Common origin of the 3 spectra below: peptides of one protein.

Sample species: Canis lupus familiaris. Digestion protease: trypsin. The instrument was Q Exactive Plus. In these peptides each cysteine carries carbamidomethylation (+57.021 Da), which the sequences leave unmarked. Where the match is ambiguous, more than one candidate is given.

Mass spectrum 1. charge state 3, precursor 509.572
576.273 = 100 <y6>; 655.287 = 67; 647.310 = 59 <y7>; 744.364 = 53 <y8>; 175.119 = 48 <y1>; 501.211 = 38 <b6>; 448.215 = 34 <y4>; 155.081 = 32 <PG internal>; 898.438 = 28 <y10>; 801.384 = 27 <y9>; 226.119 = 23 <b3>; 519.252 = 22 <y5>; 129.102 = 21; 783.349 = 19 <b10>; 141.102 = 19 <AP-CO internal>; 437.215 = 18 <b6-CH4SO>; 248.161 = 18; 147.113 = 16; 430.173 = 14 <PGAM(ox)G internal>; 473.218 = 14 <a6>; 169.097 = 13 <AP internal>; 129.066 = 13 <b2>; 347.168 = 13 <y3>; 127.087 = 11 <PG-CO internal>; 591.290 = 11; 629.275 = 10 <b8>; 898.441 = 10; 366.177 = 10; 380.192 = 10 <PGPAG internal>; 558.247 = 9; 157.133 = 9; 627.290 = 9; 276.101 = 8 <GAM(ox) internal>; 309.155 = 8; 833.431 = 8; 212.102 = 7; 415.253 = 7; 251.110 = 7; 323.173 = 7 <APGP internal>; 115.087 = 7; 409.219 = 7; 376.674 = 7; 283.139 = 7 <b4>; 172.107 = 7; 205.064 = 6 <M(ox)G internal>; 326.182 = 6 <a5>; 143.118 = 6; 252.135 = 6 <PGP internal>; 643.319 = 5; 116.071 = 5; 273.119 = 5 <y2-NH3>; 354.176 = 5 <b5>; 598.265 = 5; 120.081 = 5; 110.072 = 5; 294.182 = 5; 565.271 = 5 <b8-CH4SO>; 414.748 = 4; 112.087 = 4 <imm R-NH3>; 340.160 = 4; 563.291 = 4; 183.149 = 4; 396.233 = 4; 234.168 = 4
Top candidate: GAPGAM(ox)GAPGPAGATGDR
Estimated probability: 0.99

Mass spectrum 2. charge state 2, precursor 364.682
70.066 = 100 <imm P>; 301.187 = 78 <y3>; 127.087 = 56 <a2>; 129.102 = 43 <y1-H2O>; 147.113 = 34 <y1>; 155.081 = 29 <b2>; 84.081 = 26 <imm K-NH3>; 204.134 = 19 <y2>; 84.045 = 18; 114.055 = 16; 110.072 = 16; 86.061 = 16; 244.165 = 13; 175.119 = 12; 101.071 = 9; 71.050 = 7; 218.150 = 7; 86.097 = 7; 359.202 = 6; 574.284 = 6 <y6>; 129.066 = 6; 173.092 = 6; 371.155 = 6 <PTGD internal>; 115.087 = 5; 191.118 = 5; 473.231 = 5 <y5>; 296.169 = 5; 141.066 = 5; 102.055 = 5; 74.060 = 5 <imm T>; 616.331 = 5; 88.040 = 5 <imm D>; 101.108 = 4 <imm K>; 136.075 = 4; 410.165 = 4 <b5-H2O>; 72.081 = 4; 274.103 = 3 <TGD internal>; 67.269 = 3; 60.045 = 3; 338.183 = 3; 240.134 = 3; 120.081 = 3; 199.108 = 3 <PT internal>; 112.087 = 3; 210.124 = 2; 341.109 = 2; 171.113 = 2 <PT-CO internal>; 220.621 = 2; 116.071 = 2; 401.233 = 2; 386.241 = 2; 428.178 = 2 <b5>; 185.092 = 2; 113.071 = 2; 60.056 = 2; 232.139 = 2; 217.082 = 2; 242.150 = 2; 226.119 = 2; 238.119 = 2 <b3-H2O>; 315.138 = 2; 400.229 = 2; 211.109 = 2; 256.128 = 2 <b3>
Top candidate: GPTGDPGK
Estimated probability: 0.85
Not ruled out: something else - 0.15

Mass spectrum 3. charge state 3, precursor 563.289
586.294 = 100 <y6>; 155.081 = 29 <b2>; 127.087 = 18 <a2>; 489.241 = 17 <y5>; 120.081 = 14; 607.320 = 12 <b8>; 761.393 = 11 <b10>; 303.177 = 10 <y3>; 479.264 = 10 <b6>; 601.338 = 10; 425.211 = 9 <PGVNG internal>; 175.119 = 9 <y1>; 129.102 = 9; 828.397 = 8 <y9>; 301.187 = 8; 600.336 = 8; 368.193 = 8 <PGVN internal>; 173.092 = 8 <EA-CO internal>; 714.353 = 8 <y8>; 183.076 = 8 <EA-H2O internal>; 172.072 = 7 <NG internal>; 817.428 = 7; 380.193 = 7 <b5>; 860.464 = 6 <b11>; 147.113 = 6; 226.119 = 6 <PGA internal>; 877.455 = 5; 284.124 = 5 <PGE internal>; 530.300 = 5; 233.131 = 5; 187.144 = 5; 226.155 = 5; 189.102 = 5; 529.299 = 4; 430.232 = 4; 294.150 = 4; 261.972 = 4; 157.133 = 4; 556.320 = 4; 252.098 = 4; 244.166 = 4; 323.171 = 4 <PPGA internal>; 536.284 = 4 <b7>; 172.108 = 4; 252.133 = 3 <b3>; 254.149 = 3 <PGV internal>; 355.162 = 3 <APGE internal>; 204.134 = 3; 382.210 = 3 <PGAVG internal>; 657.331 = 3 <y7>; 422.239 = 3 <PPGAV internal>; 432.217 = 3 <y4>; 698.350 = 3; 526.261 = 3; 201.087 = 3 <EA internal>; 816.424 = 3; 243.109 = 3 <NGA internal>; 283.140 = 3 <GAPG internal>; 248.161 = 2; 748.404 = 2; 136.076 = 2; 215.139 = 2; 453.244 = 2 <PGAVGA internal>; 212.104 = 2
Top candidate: GPPGAVGAPGVNGAPGEAGR
Estimated probability: 0.99

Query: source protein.
Collagen alpha-2(I) chain (COL1A2, O46392).

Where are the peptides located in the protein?
GPTGDPGK (499-506), GAPGAMGAPGPAGATGDR (676-693), GPPGAVGAPGVNGAPGEAGR (907-926).

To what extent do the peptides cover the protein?
3% of the sequence (46 out of 1366 residues).